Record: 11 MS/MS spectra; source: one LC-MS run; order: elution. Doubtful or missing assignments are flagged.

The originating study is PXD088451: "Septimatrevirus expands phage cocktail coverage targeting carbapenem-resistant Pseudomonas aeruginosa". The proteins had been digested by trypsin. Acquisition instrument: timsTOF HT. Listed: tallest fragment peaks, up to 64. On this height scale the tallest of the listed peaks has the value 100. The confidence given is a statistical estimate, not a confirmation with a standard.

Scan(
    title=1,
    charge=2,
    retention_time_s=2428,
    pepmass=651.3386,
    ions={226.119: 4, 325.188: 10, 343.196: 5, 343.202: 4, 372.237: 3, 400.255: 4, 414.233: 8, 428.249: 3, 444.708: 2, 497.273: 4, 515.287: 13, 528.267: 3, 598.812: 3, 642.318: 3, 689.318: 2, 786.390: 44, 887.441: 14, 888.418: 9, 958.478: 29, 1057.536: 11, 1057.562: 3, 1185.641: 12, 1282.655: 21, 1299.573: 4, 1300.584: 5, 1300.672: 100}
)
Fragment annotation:
226.119  b2-H2O
325.188  b3-H2O
343.196  b3
400.255  int. KVAT
414.233  b4
497.273  b5-H2O
515.287  b5
528.267  b9²⁺
642.318  precursor-NH3²⁺
786.390  y6
887.441  y7
958.478  y8
1057.536  y9
1185.641  y10
1300.672  precursor
Candidate: DKVATPEWQAR selected as M+1
Reliability: very high
Modifications: none | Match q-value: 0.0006

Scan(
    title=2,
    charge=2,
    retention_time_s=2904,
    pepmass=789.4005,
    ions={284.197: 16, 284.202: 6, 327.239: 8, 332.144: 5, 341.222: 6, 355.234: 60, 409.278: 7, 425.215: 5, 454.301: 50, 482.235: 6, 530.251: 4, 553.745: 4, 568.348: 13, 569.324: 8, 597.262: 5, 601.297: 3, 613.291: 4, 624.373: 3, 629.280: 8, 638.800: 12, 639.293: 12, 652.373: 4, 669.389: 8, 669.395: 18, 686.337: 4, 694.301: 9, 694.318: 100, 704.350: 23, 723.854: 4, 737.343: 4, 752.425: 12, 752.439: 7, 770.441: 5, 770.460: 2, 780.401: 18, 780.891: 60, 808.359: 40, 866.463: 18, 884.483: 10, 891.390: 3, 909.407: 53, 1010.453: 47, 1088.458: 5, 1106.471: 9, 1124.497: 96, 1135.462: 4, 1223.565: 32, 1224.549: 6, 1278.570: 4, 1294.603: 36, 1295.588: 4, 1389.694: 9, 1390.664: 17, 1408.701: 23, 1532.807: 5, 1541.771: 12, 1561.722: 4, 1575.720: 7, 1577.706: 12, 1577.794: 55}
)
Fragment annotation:
284.197  b3
327.239  a4
355.234  b4
425.215  y3
454.301  b5
482.235  y4
553.745  y10-H2O²⁺
568.348  b6
597.262  y5
638.800  y12-H2O²⁺
639.293  y12-NH3²⁺
652.373  b7-NH3
669.395  b7
694.318  y6
704.350  y13²⁺
752.425  b8-H2O
770.441  b8
780.401  precursor-H2O²⁺
780.891  precursor-NH3²⁺
808.359  y7
884.483  b9
891.390  y8-H2O
909.407  y8
1010.453  y9
1124.497  y10
1223.565  y11
1294.603  y12
1390.664  y13-NH3
1577.794  precursor
Candidate: AVIAVNTTNPDGSYR
Reliability: very high
Modifications: none | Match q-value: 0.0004 | Cleavage: one end was not made by the enzyme

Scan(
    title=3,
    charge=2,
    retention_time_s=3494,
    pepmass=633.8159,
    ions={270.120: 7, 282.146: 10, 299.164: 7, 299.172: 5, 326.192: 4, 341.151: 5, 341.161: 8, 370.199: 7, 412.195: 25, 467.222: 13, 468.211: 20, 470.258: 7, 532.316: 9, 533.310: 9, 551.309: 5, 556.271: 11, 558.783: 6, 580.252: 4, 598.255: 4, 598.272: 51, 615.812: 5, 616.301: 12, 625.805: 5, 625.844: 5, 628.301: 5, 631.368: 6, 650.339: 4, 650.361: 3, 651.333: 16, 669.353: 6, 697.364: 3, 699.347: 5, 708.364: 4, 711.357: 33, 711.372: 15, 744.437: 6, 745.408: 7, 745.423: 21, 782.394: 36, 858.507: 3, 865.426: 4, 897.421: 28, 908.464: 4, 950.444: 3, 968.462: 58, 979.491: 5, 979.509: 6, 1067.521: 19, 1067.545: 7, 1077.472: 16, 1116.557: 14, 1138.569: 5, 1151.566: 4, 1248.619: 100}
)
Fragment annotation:
270.120  y2
282.146  b3-NH3
299.172  b3
341.161  y3
412.195  y4
467.222  b5-H2O
468.211  b5-NH3
556.271  b6
558.783  b11-H2O²⁺
598.272  y5
669.353  b7
711.357  y6
782.394  y7
897.421  y8
908.464  b9-H2O
950.444  y9-H2O
968.462  y9
979.491  b10-H2O
1067.521  y10
1116.557  b11-H2O
1138.569  y11
Candidate: QAVADALWAAHN
Reliability: very high
Modifications: none | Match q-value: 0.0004 | Cleavage: one end was not made by the enzyme

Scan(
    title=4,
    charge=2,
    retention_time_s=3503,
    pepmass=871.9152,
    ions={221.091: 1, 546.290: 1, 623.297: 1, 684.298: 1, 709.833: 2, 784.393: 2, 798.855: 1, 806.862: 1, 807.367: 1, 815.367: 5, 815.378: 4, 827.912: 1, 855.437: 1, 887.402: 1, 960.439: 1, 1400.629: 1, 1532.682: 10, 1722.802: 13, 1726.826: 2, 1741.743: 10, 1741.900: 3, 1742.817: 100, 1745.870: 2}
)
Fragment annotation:
546.290  y5
623.297  y11²⁺
684.298  b6
784.393  y7
798.855  b15²⁺
806.862  y15-NH3²⁺
807.367  y15-NH3²⁺ iso1
815.367  y15²⁺
855.437  y8
1400.629  y13-NH3
1532.682  y14
1742.817  precursor
Candidate: LPN(+0.98)GDWGFAHTAEQAK
Reliability: high
Modifications: deamidation on N3 | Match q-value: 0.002

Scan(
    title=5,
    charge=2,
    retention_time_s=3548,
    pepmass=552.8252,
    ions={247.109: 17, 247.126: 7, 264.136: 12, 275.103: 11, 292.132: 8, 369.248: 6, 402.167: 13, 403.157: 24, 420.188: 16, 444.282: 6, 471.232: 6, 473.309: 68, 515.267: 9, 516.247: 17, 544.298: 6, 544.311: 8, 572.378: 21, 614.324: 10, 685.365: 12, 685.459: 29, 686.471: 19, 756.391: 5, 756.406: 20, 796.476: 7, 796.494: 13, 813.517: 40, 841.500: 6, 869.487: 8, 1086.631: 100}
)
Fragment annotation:
264.136  a2
275.103  b2-NH3
292.132  b2
403.157  b3-NH3
420.188  b3
473.309  y5
515.267  b4-H2O
516.247  b4-NH3
544.311  precursor-NH3²⁺
572.378  y6
614.324  b5-H2O
685.365  b6-H2O
685.459  y7
756.406  b7-H2O
796.494  y8-NH3
813.517  y8
869.487  b8-H2O
Candidate: QYQLVAAIAK
Reliability: high
Modifications: none | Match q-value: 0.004 | Cleavage: one end was not made by the enzyme

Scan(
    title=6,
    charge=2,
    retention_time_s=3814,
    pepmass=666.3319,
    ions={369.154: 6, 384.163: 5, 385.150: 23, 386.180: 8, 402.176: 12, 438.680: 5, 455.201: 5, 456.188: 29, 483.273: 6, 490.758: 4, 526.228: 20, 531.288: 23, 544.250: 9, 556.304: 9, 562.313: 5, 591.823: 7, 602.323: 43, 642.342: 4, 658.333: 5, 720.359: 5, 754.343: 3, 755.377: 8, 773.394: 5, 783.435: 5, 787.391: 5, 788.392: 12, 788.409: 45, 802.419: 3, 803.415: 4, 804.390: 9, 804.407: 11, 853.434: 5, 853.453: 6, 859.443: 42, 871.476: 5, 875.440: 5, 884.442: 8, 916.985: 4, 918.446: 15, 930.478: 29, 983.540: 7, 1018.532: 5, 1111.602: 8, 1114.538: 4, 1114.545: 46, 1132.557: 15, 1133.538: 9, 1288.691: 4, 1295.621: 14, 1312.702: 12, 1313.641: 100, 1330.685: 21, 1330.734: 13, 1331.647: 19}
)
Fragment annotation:
384.163  b3-H2O
385.150  b3-NH3
386.180  int. AWAG
402.176  b3
455.201  b4-H2O
456.188  b4-NH3
531.288  y5
544.250  b5
602.323  y6
788.409  y7
859.443  y8
930.478  y9
1114.545  y10-H2O
1132.557  y10
1331.647  precursor
Candidate: QAW(+15.99)AAWAGEIGR
Reliability: high
Modifications: oxidation on W3 | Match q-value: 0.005

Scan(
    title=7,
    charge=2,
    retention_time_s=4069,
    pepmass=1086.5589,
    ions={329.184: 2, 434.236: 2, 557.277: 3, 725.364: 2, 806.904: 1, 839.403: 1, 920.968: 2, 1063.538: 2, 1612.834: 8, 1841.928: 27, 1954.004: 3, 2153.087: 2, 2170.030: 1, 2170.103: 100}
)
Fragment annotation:
434.236  y4
806.904  y18²⁺
1063.538  y11
1612.834  y18
Candidate: SNIPM(+15.99)PAGGPGLSSGGEVITTGR selected as M+1
Reliability: low

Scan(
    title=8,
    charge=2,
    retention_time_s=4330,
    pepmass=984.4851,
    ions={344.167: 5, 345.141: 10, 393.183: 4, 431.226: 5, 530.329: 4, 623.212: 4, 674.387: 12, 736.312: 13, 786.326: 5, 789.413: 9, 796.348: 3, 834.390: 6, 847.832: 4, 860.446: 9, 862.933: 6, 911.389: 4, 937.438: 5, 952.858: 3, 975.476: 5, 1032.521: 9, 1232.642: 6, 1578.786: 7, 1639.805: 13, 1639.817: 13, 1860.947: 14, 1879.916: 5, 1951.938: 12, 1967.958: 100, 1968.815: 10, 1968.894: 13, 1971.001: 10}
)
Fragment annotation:
345.141  b3
530.329  y4
674.387  y6
736.312  b6
789.413  y7
860.446  y8
975.476  precursor-H2O²⁺
1032.521  y10
1232.642  y12
1967.958  precursor
Candidate: TDQIYDSITAAN(+0.98)GSLIER
Reliability: high
Modifications: deamidation on N12 | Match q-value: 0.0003

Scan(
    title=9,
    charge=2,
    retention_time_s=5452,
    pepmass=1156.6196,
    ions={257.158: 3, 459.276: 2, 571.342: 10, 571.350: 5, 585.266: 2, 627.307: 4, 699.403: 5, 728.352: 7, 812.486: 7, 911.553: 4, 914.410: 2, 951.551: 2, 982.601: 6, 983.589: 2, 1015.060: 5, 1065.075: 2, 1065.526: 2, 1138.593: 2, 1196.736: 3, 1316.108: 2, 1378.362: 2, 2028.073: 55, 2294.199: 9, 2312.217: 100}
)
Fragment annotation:
257.158  a3
571.342  y5
627.307  b7
699.403  y6
728.352  b8
812.486  y7
911.553  y8
914.410  b10
982.601  y9
1196.736  y11
2028.073  y20
2312.217  precursor
Candidate: NAVPASSTGEAMTLAVLQPVLDK
Reliability: high
Modifications: none | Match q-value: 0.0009 | Cleavage: one end was not made by the enzyme

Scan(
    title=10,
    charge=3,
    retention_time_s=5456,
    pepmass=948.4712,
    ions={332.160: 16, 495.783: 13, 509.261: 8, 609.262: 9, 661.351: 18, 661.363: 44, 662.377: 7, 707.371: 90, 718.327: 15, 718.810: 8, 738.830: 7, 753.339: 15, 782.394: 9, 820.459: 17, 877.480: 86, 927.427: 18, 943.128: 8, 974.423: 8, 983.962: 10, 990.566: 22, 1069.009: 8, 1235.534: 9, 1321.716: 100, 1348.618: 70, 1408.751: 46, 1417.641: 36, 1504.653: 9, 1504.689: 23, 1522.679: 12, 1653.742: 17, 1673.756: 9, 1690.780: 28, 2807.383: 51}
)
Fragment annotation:
332.160  int. PAY
495.783  y10²⁺
661.363  y13²⁺
707.371  y7
820.459  y8
877.480  y9
974.423  b10
990.566  y10
1235.534  b12
1321.716  y13
1348.618  b13
1408.751  y14
1417.641  b14-H2O
1522.679  b15
1673.756  b17-NH3
1690.780  b17
Candidate: FAVGDGT(-18.01)QDTFNLSSPAYIGLPTSGAFK
Reliability: very low
Next best: FAVGDGTQDT(-18.01)FNLSSPAYIGLPTSGAFK, very low; FAVGD(-18.01)GTQDTFNLSSPAYIGLPTSGAFK, very low; FAVGDGTQD(-18.01)TFNLSSPAYIGLPTSGAFK, very low
The site of the modification is ambiguous.

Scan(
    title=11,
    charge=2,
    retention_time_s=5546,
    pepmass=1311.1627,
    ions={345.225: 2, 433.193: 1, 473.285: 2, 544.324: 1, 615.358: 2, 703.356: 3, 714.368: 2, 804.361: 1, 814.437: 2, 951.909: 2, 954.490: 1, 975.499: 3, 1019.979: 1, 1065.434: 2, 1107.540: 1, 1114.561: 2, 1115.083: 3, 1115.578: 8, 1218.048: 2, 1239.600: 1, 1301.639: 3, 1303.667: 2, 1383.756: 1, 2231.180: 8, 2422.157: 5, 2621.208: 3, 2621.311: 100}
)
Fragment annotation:
345.225  y3
473.285  y4
544.324  y5
615.358  y6
714.368  b7
1107.540  b10
1114.561  y10
2621.311  precursor
Candidate: VVTEN(+0.98)GIVYMMGLVNQQEAAQAVR
Reliability: high
Modifications: deamidation on N5